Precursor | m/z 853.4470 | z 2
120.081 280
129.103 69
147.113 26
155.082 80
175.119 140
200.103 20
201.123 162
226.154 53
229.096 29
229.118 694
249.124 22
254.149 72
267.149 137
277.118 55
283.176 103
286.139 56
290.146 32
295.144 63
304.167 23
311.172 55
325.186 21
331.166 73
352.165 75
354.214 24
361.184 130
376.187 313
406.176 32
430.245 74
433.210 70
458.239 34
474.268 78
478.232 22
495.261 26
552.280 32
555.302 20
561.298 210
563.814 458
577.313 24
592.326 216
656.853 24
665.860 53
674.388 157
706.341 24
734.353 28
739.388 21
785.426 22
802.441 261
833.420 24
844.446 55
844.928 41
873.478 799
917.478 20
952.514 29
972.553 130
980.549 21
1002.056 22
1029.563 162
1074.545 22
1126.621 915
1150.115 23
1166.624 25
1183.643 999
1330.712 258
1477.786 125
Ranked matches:
1. VEFFGPGVAQLSIADR, 0.99
PTMs: none | Mass error: -2.4 ppm | Bonds covered: 14 of 15 | Protein: Cytoplasmic aconitate hydratase (ACO1, P21399) | Residues: 278-293
Identified fragments:
120.081: Imm-F
155.082: int(GP)
175.119: y1+
200.103: int(AQ)
201.123: a2+
229.118: b2+
249.124: int(EF-CO)
254.149: int(PGV)
267.149: int(FF-CO)
277.118: int(EF)
290.146: y2+
295.144: int(FF)
311.172: int(GPGV)
325.186: int(PGVA)
352.165: int(FFG)
361.184: y3+
376.187: b3+
474.268: y4+
555.302: y11-NH3++
561.298: y5+
563.814: y11++
592.326: y12++
656.853: y13-H2O++
665.860: y13++
674.388: y6+
734.353: b7+
739.388: y14++
802.441: y7+
833.420: b8+
844.446: prec-H2O++
873.478: y8+
972.553: y9+
1029.563: y10+
1126.621: y11+
1166.624: y12-NH3+
1183.643: y12+
1330.712: y13+
1477.786: y14+

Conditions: The sample was taken from Homo sapiens. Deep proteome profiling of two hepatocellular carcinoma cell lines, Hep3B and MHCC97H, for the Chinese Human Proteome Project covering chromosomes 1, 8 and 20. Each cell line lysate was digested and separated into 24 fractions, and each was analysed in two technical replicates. Sample conditions: run type: fraction series; strain: Hep3B; material: cells; health: hepatocellular carcinoma; method: Q Exactive, data-dependent LC-MS/MS; fraction: fraction 12. Fragmented by HCD.